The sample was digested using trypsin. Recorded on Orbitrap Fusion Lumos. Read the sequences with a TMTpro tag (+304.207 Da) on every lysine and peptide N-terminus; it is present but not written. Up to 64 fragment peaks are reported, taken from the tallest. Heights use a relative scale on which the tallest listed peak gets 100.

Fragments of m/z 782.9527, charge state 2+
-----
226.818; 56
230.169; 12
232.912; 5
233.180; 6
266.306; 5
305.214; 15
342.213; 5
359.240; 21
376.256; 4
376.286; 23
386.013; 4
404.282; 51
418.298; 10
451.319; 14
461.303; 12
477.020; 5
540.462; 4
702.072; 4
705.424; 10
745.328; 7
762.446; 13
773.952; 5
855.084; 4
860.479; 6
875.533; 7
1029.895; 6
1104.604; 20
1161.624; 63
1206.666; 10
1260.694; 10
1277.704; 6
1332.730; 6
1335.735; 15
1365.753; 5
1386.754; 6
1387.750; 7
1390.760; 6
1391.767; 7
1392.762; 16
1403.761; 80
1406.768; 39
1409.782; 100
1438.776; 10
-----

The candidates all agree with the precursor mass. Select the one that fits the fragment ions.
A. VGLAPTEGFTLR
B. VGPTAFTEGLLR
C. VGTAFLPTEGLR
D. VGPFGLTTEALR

D, that is, VGPFGLTTEALR.

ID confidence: confident
Assigned peaks: 305.214: intact tag, 342.213: y3-17, 359.240: y3, 376.286: a1, 404.282: b1, 461.303: b2, 705.424: b4, 762.446: b5, 773.952: precursor-18(2+), 860.479: y8, 875.533: b6, 1104.604: y10, 1161.624: y11, 1206.666: b9, 1277.704: b10